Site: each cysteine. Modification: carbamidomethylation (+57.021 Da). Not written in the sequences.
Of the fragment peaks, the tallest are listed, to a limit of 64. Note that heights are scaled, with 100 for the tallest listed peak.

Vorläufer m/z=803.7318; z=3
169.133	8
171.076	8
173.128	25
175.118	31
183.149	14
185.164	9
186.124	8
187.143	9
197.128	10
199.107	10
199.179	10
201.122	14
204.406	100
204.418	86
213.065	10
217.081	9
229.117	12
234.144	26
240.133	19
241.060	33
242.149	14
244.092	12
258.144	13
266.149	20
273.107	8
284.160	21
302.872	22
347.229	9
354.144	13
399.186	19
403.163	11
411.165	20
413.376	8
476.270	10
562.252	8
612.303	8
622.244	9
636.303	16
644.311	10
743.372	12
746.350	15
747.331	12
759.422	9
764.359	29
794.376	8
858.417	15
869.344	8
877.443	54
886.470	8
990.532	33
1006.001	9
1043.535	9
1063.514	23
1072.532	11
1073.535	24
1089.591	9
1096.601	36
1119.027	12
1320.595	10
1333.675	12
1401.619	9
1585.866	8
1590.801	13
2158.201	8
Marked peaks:
234.144,y2
347.229,y3
476.270,y4
636.303,y5
764.359,y6
877.443,y7
990.532,y8
1089.591,y9
1333.675,y11
1590.801,y13
1006.001,y17 2+
1063.514,y18 2+
284.160,b2
399.186,b3
562.252,b4
1320.595,b11
746.350,y6-H2O
747.331,y6-NH3
1119.027,y19-NH3 2+
266.149,b2-H2O
240.133,internal TGV-H2O
258.144,internal TGV
403.163,internal CEI
Potential peptides:
- [Acetyl]-LQDYTGVEKDEVILQCEISK (0.85)
Mods: acetylation on the N-terminus | Theoretical neutral mass: 2408.1781 Da | Bonds covered: 13 of 19 | From protein: Titin (Ttn, A2ASS6) | Protein's organism: Mus musculus | Order not shown by the fragments: L1-Q2, T5-V7, E8-K9, D10-E11, S19-K20

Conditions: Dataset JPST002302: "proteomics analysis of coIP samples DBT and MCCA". The analysed material came from Mus musculus. Conditions of this sample: genotype: wild type; treatment: anti-MCCA antibody pull-down. Cleaved with trypsin. Acquired on Q Exactive with HCD.